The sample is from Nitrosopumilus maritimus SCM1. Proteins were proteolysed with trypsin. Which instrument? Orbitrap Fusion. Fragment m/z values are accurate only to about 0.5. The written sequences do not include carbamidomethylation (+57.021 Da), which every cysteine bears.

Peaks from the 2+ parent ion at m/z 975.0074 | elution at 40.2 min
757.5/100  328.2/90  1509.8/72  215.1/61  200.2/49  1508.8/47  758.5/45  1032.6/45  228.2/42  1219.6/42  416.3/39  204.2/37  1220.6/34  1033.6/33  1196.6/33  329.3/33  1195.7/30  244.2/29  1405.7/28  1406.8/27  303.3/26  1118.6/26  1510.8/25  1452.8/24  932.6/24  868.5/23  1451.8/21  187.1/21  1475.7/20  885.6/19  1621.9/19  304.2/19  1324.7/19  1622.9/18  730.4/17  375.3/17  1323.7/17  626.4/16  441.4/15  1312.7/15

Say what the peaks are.
204.2 (y(2) +GK), 303.3 (y(3) +V), 416.3 (y(4) +I), 757.5 (y(7) +PED), 885.6 (y(8) +Q), 1032.6 (y(9) +F), 1195.7 (y(10) +Y), 1323.7 (y(11) +Q), 1451.8 (y(13) +GA), 1508.8 (y(14) +G), 1621.9 (y(15) +I), 215.1 (b(2) +DV), 328.2 (b(3) +I), 441.4 (b(4) +I), 626.4 (b(7) +GGA), 187.1 (a(2) or y(2)-17), 758.5 (y(7) isotope), 1033.6 (y(9) isotope), 1622.9 (y(15) isotope)

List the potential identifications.
DVIIGGAQYFQPEDIVGK (0.99)